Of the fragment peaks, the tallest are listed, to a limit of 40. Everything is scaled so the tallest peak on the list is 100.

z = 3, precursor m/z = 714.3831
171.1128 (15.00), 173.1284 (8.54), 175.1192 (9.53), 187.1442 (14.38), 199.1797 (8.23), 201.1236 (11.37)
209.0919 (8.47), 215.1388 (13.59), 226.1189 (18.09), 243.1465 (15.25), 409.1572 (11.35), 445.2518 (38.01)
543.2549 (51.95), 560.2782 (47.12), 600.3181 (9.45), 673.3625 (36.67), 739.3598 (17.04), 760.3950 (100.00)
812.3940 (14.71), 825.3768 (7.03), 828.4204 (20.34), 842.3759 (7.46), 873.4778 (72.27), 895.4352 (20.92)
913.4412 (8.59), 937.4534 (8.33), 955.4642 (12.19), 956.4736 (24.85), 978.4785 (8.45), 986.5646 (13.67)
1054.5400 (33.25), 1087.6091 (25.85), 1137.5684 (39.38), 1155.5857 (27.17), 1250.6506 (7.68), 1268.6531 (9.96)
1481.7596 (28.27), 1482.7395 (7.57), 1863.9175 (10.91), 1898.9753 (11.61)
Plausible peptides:
  NKPPSC(pam)GSLVTILSLDGGGVR | 65%
Observed mass: 2140.127 Da
Assignments: y8 = 760.3950 | y9 = 873.4778 | y6-NH3 = 543.2549 | y6 = 560.2782 | b11-H2O = 1137.5684 | y5 = 445.2518 | y7 = 673.3625 | b10 = 1054.5400 | b11 = 1155.5857 | y11 = 1087.6091 | b2-NH3 = 226.1189 | b2 = 243.1465 | int(TI-CO) = 187.1442 | y10 = 986.5646 | int(TI) = 215.1388 | b9 = 955.4642 | y19 = 1898.9753 | int(SL) = 201.1236 | b12 = 1268.6531 | y1 = 175.1192 | int(SL-CO) = 173.1284 | b9-H2O = 937.4534 | b12-H2O = 1250.6506 | b8 = 842.3759

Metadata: The sample was prepared from Arabidopsis thaliana. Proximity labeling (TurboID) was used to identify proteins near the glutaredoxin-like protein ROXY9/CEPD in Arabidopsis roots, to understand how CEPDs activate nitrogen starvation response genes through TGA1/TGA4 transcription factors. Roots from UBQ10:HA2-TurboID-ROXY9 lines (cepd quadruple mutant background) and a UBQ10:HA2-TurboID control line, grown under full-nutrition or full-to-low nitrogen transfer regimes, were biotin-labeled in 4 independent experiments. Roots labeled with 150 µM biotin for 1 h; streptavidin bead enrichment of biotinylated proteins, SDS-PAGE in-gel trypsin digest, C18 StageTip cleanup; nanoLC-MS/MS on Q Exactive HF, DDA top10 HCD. Cleavage enzyme: trypsin. Run on Q Exactive HF. Processing: isotope clusters collapsed and converted to charge 1; other peaks left as measured.